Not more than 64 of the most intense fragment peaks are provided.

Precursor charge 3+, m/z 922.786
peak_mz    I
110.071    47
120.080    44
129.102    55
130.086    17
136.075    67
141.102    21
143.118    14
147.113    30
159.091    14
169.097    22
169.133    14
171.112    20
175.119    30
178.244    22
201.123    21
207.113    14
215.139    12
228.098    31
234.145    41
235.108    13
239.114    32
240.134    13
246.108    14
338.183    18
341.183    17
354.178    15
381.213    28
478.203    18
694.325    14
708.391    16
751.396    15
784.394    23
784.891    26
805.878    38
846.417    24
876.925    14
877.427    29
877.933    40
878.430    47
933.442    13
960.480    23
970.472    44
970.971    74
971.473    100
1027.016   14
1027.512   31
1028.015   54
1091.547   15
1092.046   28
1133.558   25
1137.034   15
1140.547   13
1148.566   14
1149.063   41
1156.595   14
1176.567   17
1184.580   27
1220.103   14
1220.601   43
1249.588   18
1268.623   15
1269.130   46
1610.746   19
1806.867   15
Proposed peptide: ASSLYTVHTPVPAGHDYFDE(+14.02)ALFSK - 40%; other - 60%
Peak labels: 110.071 is imm. H, 120.080 is imm. F, 129.102 is y1-H2O, 130.086 is y1-NH3, 136.075 is imm. Y, 147.113 is y1, 228.098 is b3-H2O, 234.145 is y2, 246.108 is b3, 338.183 is int TVH, 341.183 is b4-H2O, 381.213 is y3, 478.203 is int PAGHD, 708.391 is y6, 805.878 is y14(2+), 960.480 is b9, 1133.558 is y9, 1137.034 is b21(2+), 1156.595 is b11, 1610.746 is y14, 1806.867 is y16

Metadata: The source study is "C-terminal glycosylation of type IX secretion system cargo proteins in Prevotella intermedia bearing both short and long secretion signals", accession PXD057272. Source organism: Prevotella intermedia ATCC 25611 = DSM 20706. Cleaved with trypsin. What were the spectra measured on? Orbitrap Fusion Lumos.